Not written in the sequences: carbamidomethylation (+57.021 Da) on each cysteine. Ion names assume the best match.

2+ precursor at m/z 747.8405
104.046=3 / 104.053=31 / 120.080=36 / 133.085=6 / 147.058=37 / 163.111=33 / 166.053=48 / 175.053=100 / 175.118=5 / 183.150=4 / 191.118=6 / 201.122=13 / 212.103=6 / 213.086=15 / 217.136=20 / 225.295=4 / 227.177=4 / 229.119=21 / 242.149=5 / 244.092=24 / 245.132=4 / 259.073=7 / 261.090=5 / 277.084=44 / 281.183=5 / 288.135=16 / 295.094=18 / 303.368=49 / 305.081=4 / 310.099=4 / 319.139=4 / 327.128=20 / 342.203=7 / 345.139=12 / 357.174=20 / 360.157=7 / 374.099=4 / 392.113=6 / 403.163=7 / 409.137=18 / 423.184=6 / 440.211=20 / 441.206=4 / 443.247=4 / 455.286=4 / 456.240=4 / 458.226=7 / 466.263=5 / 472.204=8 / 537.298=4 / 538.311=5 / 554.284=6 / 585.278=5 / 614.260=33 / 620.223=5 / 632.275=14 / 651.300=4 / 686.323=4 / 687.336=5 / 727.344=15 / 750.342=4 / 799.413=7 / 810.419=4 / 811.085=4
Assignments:
y1 166.053
y2 295.094
y3 409.137
y6 750.342
b1 175.053
b2 288.135
b3 403.163
b5 632.275
y2-H2O 277.084
y3-CH4SO 345.139
y3-NH3 392.113
y4-CH4SO 458.226
y5-NH3 620.223
y7-CH4SO 799.413
b5-H2O 614.260
b6-H2O 727.344
a1 147.058
internal LD-CO 201.122
internal LD 229.119
internal DQ 244.092
internal LLD 342.203
internal LDQ 357.174
internal TLLD 443.247
internal LLDL 455.286
internal LDLN 456.240
internal DLNE 472.204
immonium M 104.053
Sequence: [Carbamyl]-MLDQTLLDLNEM[Oxidation], probability 0.90
Monoisotopic mass: 1493.6742 Da; Taxon: Homo sapiens; Stretches of unproven order: Q4-T5, L7-L9

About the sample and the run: The sample was sourced from Homo sapiens. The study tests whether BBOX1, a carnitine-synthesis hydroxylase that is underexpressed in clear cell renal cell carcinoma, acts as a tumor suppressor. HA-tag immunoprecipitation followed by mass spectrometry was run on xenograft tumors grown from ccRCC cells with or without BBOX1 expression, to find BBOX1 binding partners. Sample details: material: cell-derived xenograft tumor; extract: HA-agarose immunoprecipitate, tryptic digest. The protein sample was treated with trypsin for digestion. MS/MS on Q Exactive HF, fragmentation by HCD.